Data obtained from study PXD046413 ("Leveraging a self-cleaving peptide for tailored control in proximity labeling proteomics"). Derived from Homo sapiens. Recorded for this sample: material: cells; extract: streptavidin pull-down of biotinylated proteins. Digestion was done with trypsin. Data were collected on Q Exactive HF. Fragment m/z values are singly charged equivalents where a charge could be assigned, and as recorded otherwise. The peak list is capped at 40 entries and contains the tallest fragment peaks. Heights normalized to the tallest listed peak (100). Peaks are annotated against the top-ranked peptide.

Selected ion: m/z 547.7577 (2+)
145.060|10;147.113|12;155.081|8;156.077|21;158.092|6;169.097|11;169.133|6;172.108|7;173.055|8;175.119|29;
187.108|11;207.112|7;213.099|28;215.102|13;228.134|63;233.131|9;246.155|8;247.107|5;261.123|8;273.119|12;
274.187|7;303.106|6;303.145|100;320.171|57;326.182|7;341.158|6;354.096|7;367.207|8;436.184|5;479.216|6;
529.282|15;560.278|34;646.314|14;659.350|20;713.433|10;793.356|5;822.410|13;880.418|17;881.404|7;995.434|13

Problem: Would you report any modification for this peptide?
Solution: No modification to report.

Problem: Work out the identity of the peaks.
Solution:
175.119,y(1)
274.187,y(2)
646.314,y(5)
880.418,y(7)
995.434,y(8)
215.102,b(2)
158.092,y(1)-NH3
187.108,a(2)

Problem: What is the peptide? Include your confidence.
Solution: VDSFNEEVR
Estimated confidence: near certain, 99%

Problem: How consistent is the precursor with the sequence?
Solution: Against the calculated m/z of 547.7593, the error is -2.9 ppm.

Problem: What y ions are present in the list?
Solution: y1, y2, y5, y7 and y8.

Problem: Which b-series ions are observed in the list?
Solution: b2.